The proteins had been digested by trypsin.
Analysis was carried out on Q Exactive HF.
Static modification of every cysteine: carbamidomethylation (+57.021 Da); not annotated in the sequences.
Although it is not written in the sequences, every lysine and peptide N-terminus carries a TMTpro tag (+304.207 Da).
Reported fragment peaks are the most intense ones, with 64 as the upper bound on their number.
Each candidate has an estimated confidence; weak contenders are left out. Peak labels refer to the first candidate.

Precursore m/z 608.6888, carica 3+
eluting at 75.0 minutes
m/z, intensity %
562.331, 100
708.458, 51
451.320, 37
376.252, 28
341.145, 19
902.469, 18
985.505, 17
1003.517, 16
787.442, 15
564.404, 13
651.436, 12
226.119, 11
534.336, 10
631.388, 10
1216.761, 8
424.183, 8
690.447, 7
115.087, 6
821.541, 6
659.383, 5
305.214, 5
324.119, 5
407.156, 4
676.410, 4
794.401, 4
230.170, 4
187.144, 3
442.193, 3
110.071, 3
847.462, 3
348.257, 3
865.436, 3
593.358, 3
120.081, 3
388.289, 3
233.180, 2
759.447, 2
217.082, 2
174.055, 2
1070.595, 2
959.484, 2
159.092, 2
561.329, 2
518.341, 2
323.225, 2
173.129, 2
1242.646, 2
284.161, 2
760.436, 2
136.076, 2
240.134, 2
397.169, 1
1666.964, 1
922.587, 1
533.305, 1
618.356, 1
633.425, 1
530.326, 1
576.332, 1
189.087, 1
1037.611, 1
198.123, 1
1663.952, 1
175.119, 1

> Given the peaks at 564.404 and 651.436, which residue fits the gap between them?
gap=87.032; residue=serine (S); residue mass=87.032

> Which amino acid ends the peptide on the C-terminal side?
K (lysine).

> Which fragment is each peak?
y1 at 451.320, y2 at 564.404, y3 at 651.436, y4 at 708.458, y5 at 821.541, y6 at 922.587, y7 at 1037.611, b1 at 376.252, b2 at 562.331, b3 at 659.383, b4 at 787.442, b5 at 902.469, b6 at 1003.517, y3-18 at 633.425, y4-18 at 690.447, b6-18 at 985.505, b9-18 at 1242.646, a1 at 348.257, a2 at 534.336, a3 at 631.388, a4 at 759.447, internal DT-28 at 189.087, internal PQ-28 at 198.123, internal DT at 217.082, internal PQ at 226.119, internal PQD at 341.145, internal PQDT at 442.193, imm(W) at 159.092, tag ion at 305.214

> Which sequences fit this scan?
AWPQDTIGSLK
Certainty: very high, 99%